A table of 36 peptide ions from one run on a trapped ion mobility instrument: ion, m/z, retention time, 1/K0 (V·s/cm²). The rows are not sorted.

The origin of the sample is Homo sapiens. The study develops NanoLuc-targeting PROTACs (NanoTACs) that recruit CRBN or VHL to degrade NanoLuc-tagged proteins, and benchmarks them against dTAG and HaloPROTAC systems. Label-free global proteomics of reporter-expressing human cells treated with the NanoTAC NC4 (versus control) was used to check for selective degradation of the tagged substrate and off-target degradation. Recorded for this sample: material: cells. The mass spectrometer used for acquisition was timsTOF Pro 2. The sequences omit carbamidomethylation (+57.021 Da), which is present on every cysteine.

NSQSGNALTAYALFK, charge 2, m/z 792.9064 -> 1/K0 1.023, RT 87.4 min
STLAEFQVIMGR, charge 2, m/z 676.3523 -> 1/K0 0.930, RT 92.3 min
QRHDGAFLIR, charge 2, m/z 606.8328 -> 1/K0 0.905, RT 39.3 min
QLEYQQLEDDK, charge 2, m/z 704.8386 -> 1/K0 0.941, RT 57.4 min
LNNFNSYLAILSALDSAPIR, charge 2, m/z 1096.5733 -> 1/K0 1.189, RT 114.9 min
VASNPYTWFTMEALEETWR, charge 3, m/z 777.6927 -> 1/K0 0.951, RT 113.5 min
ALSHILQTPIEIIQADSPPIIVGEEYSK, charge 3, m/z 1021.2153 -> 1/K0 1.067, RT 109.1 min
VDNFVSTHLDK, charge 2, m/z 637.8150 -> 1/K0 0.936, RT 50.6 min
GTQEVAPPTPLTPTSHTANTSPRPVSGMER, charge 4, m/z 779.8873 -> 1/K0 0.939, RT 61.8 min
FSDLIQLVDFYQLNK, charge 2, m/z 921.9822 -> 1/K0 1.096, RT 110.9 min
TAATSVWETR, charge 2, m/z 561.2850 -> 1/K0 0.849, RT 53.2 min
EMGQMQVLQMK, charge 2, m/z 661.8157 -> 1/K0 0.940, RT 69.9 min
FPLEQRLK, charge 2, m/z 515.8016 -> 1/K0 0.843, RT 68.6 min
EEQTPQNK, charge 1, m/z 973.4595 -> 1/K0 1.357, RT 11.0 min
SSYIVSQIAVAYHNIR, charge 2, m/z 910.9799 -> 1/K0 1.167, RT 89.4 min
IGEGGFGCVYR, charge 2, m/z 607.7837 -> 1/K0 0.868, RT 61.8 min
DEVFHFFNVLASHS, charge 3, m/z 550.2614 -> 1/K0 0.788, RT 103.1 min
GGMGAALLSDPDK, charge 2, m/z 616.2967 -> 1/K0 0.901, RT 63.2 min
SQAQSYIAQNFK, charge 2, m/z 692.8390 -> 1/K0 0.949, RT 57.7 min
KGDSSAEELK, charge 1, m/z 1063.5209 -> 1/K0 1.438, RT 11.3 min
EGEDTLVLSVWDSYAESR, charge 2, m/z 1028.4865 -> 1/K0 1.119, RT 106.8 min
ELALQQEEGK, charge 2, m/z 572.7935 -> 1/K0 0.874, RT 42.8 min
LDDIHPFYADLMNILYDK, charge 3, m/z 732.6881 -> 1/K0 0.884, RT 112.3 min
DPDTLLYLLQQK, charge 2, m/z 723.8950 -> 1/K0 0.990, RT 103.1 min
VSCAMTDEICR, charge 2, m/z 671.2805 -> 1/K0 0.898, RT 52.0 min
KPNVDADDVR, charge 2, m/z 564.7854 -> 1/K0 0.845, RT 14.3 min
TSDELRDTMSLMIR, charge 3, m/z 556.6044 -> 1/K0 0.787, RT 86.0 min
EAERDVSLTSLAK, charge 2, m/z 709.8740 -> 1/K0 0.967, RT 53.3 min
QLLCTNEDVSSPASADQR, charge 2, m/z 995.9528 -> 1/K0 1.125, RT 59.7 min
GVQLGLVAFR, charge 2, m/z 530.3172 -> 1/K0 0.874, RT 87.0 min
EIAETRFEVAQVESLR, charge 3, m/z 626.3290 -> 1/K0 0.855, RT 78.7 min
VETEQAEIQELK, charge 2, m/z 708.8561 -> 1/K0 0.944, RT 56.9 min
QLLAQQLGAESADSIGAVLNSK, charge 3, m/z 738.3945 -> 1/K0 0.995, RT 100.8 min
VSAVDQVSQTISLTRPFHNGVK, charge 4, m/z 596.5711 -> 1/K0 0.833, RT 82.9 min
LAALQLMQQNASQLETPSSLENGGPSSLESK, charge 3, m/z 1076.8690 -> 1/K0 1.077, RT 99.6 min
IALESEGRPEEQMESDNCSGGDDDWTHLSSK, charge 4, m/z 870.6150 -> 1/K0 0.922, RT 73.3 min